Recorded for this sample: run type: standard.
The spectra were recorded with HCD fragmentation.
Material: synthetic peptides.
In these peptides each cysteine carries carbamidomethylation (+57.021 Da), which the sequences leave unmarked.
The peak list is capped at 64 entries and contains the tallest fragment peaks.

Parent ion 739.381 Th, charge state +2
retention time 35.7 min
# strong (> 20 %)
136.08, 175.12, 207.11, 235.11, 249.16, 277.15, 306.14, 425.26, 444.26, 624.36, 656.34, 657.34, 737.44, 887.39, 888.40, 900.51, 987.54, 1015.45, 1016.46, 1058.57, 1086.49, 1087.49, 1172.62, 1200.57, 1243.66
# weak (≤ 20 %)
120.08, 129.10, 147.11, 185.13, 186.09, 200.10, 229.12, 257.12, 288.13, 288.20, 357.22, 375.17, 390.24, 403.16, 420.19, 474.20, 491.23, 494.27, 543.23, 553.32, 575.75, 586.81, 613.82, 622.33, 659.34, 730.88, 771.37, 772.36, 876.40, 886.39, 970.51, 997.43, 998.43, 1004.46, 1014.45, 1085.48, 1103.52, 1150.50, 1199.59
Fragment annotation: Imm-F (120.08), Imm-Y (136.08), y1 (175.12), internal LA (185.13), internal AN (186.09), internal AQ (200.10), a2 (207.11), b2 (235.11), internal YL-CO (249.16), internal ANA (257.12), internal YL (277.15), b3-H2O (288.13), y2 (288.20), b3 (306.14), b4-NH3 (403.16), b4 (420.19), y3 (425.26), b5-NH3 (474.20), b5 (491.23), y8^2 (494.27), y4 (553.32), y10^2 (586.81), y11-NH3^2 (613.82), y11^2 (622.33), y5 (624.36), y6 (737.44), y7 (900.51), y8-NH3 (970.51), y8 (987.54), y9 (1058.57), y10 (1172.62), y11 (1243.66)
Best candidate: SFANASYLAQHLR
Confidence: 0.99
PTMs: none; Formula: C66H100N20O19; Theoretical neutral mass: 1476.7474 Da; Explained intensity: 61%; Stretches of unproven order: S1-F2